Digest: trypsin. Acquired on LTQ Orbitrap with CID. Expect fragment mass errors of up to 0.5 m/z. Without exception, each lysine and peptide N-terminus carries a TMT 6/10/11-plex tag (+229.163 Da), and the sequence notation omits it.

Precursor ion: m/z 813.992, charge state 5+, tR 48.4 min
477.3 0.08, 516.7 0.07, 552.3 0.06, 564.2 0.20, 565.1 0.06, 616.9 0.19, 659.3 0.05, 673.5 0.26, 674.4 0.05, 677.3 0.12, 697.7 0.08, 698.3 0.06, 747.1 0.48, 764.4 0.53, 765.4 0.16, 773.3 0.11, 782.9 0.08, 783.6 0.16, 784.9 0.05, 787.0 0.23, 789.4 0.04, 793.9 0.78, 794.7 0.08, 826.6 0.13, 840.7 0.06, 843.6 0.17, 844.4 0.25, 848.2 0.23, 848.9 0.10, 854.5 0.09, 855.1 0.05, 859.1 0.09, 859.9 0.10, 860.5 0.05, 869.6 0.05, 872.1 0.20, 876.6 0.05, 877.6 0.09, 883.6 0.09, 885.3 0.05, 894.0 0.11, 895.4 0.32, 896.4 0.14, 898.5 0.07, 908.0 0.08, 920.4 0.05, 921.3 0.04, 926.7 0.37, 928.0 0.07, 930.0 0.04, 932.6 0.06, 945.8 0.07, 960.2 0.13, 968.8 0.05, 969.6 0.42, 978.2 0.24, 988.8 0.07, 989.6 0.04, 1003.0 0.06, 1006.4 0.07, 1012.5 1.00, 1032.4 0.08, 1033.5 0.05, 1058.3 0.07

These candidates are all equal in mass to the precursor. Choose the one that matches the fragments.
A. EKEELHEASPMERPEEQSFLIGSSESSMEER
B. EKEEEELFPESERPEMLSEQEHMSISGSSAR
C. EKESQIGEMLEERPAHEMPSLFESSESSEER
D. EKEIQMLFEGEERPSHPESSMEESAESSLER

Answer: B, EKEEEELFPESERPEMLSEQEHMSISGSSAR.

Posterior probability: 0.99
Interpreted peaks: {"y5": 477.3, "y6": 564.2, "y6 13C": 565.1, "b6^2": 616.9, "b7^2": 673.5, "y7": 677.3, "b8^2": 747.1, "y8": 764.4, "y8 13C": 765.4, "b15^3": 773.3, "y21^3": 783.6, "y22^3": 826.6, "b10^2": 859.9, "b18^3": 883.6, "y9": 895.4, "y9 13C": 896.4, "y24^3": 908.0, "b19^3": 926.7, "b21^3": 1012.5, "y10": 1032.4, "y10 13C": 1033.5}